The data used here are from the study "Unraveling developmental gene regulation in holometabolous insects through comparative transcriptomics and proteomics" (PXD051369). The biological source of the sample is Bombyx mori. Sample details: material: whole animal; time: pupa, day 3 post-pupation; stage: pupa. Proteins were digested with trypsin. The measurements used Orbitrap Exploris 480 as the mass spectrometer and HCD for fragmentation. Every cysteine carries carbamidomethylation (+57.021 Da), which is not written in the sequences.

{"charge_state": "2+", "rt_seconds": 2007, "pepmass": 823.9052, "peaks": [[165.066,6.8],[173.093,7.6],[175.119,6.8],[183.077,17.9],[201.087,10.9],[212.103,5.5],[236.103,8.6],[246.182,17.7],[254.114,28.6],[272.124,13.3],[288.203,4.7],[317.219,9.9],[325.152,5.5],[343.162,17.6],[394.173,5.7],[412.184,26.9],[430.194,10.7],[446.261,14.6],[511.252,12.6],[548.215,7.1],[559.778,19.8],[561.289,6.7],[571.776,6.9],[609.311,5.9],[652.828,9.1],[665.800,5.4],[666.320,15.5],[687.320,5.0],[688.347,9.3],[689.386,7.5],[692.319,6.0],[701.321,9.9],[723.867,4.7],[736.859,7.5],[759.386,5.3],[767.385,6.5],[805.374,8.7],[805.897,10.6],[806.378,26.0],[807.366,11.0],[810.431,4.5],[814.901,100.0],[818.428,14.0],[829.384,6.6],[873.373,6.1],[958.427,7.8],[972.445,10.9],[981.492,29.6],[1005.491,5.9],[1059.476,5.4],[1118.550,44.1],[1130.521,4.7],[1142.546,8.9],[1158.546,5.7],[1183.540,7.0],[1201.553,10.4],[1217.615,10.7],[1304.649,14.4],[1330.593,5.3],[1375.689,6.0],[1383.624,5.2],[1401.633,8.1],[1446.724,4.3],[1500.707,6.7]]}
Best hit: (ac)-ASAASVHYEKDEAVK
P(correct): 80%
Fragment ions:
mz,ion
814.901,precursor-H2O²⁺
1118.550,y9
981.492,y8
254.114,b3-H2O
412.184,b5-H2O
559.778,y9²⁺
183.077,b2-H2O
246.182,y2
343.162,b4
666.320,b7
446.261,y4
1304.649,y11
818.428,y7
272.124,b3
511.252,b6-H2O
201.087,b2
430.194,b5
1217.615,y10
1201.553,b11
701.321,b13²⁺
317.219,y3
688.347,y12²⁺
652.828,y11²⁺
1401.633,b13
958.427,b9
173.093,a2
689.386,y6
1183.540,b11-H2O
561.289,y5
1500.707,b14
829.384,b8
767.385,y14²⁺
1375.689,y12
692.319,b13-H2O²⁺
609.311,y10²⁺
325.152,b4-H2O
665.800,b12²⁺
1330.593,b12
1383.624,b13-H2O
723.867,y13²⁺
1446.724,y13